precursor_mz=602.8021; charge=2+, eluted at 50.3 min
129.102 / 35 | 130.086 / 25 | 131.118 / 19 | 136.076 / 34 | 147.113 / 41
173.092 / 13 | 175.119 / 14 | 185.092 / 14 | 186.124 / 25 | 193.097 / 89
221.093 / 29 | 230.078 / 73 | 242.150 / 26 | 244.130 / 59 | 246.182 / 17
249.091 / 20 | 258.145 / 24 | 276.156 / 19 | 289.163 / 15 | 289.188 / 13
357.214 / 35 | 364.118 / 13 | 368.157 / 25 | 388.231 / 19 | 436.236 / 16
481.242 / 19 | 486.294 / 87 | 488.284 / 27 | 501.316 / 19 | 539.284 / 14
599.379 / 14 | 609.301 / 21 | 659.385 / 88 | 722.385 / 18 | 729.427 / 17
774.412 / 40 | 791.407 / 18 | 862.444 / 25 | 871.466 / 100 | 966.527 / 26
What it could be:
1. DNLATDWNKK 90%
Elemental formula: C52H81N15O18
Monoisotopic mass: 1203.5884 Da
Bonds covered: 4 of 9
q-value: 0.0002
Protein match: DUF4198 domain-containing protein (HMPREF0397_1623, D5REI8)
Residues the ladder does not order: D1-N2, T5-K9
Annotated peaks: 129.10 -> y1-H2O, 130.09 -> y1-NH3, 147.11 -> y1, 230.08 -> b2, 791.41 -> y6, 862.44 -> y7
Further peaks fit a co-eluting peptide: GYNPDGTLVNR, charge 2, m/z 603.30; its peaks: 175.12 -> y1, 221.09 -> b2, 289.16 -> y2, 388.23 -> y3, 501.32 -> y4, 659.39 -> y6, 774.41 -> y7, 871.47 -> y8

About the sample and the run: organism=Fusobacterium nucleatum subsp. nucleatum ATCC 23726. Experimental condition: strain: ATCC 23726; material: cells; genome: NZ_CP028109.1. The enzyme used for digestion was trypsin. Fragment spectra were generated by HCD and measured on Orbitrap Fusion.